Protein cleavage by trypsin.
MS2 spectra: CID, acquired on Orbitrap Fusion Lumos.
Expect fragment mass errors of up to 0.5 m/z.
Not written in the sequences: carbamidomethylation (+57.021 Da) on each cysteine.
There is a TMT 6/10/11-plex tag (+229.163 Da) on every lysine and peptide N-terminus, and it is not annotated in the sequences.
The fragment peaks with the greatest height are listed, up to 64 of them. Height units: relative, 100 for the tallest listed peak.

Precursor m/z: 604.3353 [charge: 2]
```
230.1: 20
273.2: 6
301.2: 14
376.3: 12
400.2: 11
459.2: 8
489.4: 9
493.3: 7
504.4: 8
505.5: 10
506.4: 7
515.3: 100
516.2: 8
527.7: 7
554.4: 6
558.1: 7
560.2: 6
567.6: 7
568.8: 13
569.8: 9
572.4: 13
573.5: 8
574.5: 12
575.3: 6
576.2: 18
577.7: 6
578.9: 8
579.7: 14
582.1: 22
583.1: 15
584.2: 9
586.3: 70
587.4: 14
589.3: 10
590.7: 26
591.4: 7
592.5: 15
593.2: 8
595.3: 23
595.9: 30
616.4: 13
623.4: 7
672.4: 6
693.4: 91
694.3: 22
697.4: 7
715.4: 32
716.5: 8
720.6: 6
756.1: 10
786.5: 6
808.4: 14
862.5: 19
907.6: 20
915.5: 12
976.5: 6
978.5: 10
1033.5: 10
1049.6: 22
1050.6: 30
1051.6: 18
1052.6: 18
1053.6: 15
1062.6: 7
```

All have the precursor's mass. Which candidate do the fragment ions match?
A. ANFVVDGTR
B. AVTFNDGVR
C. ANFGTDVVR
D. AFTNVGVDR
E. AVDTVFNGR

E. Match counts for b and y ions: 3 for A, 6 for B, 5 for C, 4 for D and 13 for E.

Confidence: confident
Fragment ions: 273.2 is a1, 301.2 is b1, 400.2 is b2, 493.3 is y4, 515.3 is b3, 516.2 is b3 M+1, 592.5 is y5, 595.3 is parent-H2O(2+), 616.4 is b4, 693.4 is y6, 694.3 is y6 M+1, 697.4 is b5-H2O, 715.4 is b5, 716.5 is b5 M+1, 808.4 is y7, 862.5 is b6, 907.6 is y8, 976.5 is b7, 1033.5 is b8